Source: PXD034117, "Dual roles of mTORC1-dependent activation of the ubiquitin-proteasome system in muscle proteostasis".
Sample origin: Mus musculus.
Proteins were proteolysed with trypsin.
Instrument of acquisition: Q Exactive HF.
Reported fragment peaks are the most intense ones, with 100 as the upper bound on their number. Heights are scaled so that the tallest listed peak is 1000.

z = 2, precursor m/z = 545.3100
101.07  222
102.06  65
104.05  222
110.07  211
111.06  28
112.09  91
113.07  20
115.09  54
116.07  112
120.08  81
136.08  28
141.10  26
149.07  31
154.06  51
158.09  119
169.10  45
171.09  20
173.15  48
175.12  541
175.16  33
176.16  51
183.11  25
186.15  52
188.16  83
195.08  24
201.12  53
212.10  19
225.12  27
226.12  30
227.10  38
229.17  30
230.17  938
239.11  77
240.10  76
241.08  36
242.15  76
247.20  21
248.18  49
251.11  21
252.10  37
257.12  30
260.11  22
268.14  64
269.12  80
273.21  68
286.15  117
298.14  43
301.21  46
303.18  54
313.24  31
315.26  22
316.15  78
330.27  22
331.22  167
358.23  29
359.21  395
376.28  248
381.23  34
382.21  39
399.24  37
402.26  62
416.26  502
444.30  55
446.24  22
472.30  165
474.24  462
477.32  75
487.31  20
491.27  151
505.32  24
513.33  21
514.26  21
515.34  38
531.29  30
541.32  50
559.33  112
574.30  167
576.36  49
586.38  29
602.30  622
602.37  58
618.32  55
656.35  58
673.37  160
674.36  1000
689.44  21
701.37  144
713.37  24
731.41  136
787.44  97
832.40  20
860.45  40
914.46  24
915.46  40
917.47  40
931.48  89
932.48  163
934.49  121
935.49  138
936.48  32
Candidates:
1. (tmt)-ELSDLQR | 0.50
2. (tmt)-EISDIQR | 0.50
Precursor neutral mass: 1088.605 Da
Interpreted peaks, assuming the first: Imm-Q (101.07) | Imm-E (102.06) | Imm-R-NH3 (112.09) | y1-NH3 (158.09) | y1 (175.12) | intact tag (230.17) | y2-NH3 (286.15) | int. LSD-H2O (298.14) | y2 (303.18) | int. LSD (316.15) | a1 (331.22) | b1 (359.21) | y3-NH3 (399.24) | y3 (416.26) | a2 (444.30) | b2 (472.30) | y4-NH3 (514.26) | y4 (531.29) | b3-H2O (541.32) | b3 (559.33) | y5 (618.32) | b4-H2O (656.35) | b4 (674.36) | y6 (731.41) | b5 (787.44)